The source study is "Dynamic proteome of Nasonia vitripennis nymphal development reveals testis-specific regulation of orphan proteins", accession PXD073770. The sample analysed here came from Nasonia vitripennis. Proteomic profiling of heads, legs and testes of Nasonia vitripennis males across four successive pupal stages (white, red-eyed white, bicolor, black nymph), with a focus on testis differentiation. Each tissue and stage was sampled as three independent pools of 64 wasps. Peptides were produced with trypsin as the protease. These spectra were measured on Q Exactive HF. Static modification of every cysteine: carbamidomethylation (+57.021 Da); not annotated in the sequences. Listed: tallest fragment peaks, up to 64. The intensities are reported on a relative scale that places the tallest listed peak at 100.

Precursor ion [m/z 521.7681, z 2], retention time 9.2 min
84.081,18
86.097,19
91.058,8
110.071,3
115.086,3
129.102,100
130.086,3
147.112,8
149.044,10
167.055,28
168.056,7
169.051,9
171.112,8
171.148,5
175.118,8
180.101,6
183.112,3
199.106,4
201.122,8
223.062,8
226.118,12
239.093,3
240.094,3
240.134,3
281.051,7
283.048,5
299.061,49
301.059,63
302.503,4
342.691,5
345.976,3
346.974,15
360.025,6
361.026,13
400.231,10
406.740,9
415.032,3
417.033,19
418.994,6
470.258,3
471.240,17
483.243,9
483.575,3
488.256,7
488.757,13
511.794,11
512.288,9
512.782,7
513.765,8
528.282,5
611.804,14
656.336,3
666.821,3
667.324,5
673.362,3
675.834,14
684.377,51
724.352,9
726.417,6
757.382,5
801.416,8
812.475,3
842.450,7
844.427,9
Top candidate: TPSTQQPQR, probable
Modifications: none
Elemental formula: C42H71N15O16
Calculated mass: 1041.5203 Da
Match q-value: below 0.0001
Source protein: Uncharacterized protein (100679691, A0A7M7GEC0)
Position in protein: 112-120
Order taken from the database: P7-Q8
Assignments:
ion	m/z
a(2)	171.11
y(1)	175.12
b(2)	199.11
y(3)	400.23
y(8)++	471.24
y(4)	528.28
y(5)	656.34
y(6)	757.38
y(7)	844.43